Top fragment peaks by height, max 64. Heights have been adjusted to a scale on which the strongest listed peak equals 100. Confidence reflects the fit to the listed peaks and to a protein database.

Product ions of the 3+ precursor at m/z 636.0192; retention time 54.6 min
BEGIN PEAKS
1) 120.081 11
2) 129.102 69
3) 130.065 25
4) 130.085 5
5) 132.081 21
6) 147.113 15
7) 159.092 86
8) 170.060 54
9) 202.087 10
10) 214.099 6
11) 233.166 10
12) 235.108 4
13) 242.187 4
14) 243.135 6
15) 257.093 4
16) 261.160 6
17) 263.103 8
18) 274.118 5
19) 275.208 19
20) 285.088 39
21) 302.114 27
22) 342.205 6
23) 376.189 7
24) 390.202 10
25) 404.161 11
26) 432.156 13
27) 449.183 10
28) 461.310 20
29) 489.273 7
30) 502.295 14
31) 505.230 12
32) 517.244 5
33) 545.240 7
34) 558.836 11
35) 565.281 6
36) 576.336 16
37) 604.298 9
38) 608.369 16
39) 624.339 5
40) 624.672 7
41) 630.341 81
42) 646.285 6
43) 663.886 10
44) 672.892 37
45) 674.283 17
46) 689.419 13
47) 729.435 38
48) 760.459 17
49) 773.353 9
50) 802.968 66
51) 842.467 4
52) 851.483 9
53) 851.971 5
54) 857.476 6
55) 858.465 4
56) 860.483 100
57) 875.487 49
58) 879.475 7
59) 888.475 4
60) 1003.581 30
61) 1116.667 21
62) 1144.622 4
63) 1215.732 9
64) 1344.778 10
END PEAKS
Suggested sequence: WDFIEVLKDALDSVKK
Estimated confidence: 0.99
Mods: none
Theoretical neutral mass: 1905.0248 Da
Matched intensity: 77%
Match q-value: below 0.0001
Protein: CBS domain-containing protein (MMP1016, Q6LYH5)
Protein positions: 363-378
Organism: Methanococcus maripaludis
Neutral mass: 1905.036 Da
Order taken from the database: S13-V14
Identified fragments:
| m/z | ion |
|---|---|
| 147.113 | y1 |
| 275.208 | y2 |
| 461.310 | y4 |
| 576.336 | y5 |
| 689.419 | y6 |
| 760.459 | y7 |
| 875.487 | y8 |
| 1003.581 | y9 |
| 502.295 | y9++ |
| 1116.667 | y10 |
| 558.836 | y10++ |
| 1215.732 | y11 |
| 608.369 | y11++ |
| 1344.778 | y12 |
| 672.892 | y12++ |
| 729.435 | y13++ |
| 802.968 | y14++ |
| 860.483 | y15++ |
| 302.114 | b2 |
| 449.183 | b3 |
| 129.102 | y1-H2O |
| 130.085 | y1-NH3 |
| 857.476 | y8-H2O |
| 858.465 | y8-NH3 |
| 663.886 | y12-H2O++ |
| 851.483 | y15-H2O++ |
| 851.971 | y15-NH3++ |
| 565.281 | b9-NH3++ |
| 274.118 | a2 |
| 630.341 | precursor-NH3+++ |
| 233.166 | FI-CO internal |
| 235.108 | DF-CO internal |
| 242.187 | LK internal |
| 243.135 | IE internal |
| 261.160 | FI internal |
| 263.103 | DF internal |
| 342.205 | IEV internal |
| 376.189 | DFI internal |
| 390.202 | FIE internal |
| 489.273 | FIEV internal |
| 505.230 | DFIE internal |
| 120.081 | immonium F |
| 159.092 | immonium W |

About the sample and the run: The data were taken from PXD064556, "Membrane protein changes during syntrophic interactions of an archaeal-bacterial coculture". Organisms in this study: Nitratidesulfovibrio vulgaris str. Hildenborough and Methanococcus maripaludis S2. Conditions of this sample: treatment: monoculture; material: whole cells; medium: CCMA medium, anaerobic, 37 °C; time: stationary phase. The proteins were cleaved with trypsin. Run on Orbitrap Exploris 480, fragmented with HCD.